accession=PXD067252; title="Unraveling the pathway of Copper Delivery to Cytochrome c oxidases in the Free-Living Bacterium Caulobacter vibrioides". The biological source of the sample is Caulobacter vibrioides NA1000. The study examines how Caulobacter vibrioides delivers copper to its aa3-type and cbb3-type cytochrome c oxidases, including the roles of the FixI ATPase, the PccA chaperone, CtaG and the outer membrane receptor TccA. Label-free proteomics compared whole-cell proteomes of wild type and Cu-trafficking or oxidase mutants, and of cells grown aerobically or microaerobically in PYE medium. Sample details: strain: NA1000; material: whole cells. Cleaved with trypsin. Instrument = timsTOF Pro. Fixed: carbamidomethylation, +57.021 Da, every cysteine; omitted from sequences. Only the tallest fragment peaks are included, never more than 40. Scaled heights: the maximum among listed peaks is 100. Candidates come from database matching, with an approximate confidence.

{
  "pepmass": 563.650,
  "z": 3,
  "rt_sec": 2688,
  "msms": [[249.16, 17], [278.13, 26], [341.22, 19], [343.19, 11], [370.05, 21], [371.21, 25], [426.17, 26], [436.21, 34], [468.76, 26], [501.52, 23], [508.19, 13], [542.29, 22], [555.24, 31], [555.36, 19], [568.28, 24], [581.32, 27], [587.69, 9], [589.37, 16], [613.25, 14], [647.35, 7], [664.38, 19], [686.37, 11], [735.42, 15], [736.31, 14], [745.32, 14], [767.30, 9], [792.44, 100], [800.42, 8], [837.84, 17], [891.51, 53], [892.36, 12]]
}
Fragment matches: 664.38 (y5+), 735.42 (y6+), 792.44 (y7+), 891.51 (y8+), 343.19 (b4+), 647.35 (y5-NH3+), 341.22 (int QLV)
Top hit: VATAVDQLVGAYLNVR
Probability correct: 0.90
Elemental formula: C75H125N21O23
Monoisotopic mass: 1687.9257 Da
Matched intensity: 33%
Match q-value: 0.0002
From protein: Sulfite reductase, beta subunit (cysI, A0A0H3C5T3)
Taxon: Caulobacter vibrioides
Stretches of unproven order: V1-A4, V5-L8, Y12-R16